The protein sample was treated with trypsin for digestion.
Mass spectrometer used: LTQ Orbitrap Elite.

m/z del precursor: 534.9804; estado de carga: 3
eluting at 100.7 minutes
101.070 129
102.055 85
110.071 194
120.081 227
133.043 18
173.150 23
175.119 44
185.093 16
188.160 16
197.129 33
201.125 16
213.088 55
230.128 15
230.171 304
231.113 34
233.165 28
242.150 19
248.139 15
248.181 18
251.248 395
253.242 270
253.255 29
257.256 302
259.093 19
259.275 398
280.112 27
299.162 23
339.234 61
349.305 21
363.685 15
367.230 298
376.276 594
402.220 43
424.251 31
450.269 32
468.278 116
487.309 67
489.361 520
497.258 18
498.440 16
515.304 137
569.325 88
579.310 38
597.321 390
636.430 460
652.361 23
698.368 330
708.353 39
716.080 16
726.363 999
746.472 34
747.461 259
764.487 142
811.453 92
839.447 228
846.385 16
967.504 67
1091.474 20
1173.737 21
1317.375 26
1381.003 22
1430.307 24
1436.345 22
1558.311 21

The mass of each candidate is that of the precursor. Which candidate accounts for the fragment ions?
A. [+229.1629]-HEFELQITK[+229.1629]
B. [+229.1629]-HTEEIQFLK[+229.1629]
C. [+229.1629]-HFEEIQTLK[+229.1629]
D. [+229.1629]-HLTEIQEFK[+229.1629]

B: [+229.1629]-HTEEIQFLK[+229.1629].

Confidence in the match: near certain, 99%
Ions assigned: 376.276 = y1 | 489.361 = y2 | 636.430 = y3 | 764.487 = y4 | 367.230 = b1 | 468.278 = b2 | 597.321 = b3 | 299.162 = b3++ | 726.363 = b4 | 363.685 = b4++ | 839.447 = b5 | 967.504 = b6 | 746.472 = y4-H2O | 747.461 = y4-NH3 | 450.269 = b2-H2O | 579.310 = b3-H2O | 708.353 = b4-H2O | 339.234 = a1 | 569.325 = a3 | 698.368 = a4 | 811.453 = a5 | 242.150 = internal-IQ | 259.093 = internal-EE | 101.070 = immonium Q | 102.055 = immonium E | 110.071 = immonium H | 120.081 = immonium F | 230.171 = tag ion